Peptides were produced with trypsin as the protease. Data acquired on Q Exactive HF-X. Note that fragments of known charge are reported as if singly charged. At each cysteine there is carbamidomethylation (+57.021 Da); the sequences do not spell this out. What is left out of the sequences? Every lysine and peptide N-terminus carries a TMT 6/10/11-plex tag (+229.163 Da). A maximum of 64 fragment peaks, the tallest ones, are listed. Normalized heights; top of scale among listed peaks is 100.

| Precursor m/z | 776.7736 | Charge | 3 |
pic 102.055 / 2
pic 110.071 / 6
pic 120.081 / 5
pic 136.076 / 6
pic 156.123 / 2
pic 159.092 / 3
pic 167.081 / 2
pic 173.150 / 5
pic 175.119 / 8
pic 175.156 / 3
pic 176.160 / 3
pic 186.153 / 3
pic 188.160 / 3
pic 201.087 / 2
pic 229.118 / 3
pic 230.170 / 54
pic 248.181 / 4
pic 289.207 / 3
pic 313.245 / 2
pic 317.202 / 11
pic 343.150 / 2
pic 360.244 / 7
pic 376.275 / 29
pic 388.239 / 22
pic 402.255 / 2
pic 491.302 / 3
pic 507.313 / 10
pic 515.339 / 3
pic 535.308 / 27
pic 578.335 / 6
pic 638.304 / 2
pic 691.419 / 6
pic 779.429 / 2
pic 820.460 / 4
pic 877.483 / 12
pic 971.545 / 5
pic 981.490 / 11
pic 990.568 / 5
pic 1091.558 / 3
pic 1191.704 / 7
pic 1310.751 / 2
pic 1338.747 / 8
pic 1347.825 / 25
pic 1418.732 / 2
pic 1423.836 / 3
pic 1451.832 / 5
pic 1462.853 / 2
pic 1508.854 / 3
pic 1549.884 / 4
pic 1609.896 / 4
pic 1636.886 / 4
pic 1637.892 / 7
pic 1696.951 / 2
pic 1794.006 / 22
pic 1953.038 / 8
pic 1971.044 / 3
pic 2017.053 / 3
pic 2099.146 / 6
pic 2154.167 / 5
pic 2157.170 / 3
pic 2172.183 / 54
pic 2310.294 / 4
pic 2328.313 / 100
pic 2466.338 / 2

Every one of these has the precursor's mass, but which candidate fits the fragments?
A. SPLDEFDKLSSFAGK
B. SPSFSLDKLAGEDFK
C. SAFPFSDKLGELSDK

Candidate C, SAFPFSDKLGELSDK. b and y ions matched to peaks: 3 for A, 3 for B and 22 for C.

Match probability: 99%
Peaks accounted for:
mz,ion
102.06,E immonium
120.08,F immonium
230.17,whole tag
289.21,a1
317.20,b1
360.24,a2
376.28,y1
388.24,b2
491.30,y2
507.31,a3
535.31,b3
578.34,y3
691.42,y4
779.43,b5
820.46,y5
877.48,y6
981.49,b7
990.57,y7
1310.75,a8
1338.75,b8
1347.83,y8
1423.84,a9
1451.83,b9
1462.85,y9
1508.85,b10
1549.88,y10
1609.90,a11
1637.89,b11
1696.95,y11
1794.01,y12
1953.04,b14
2328.31,precursor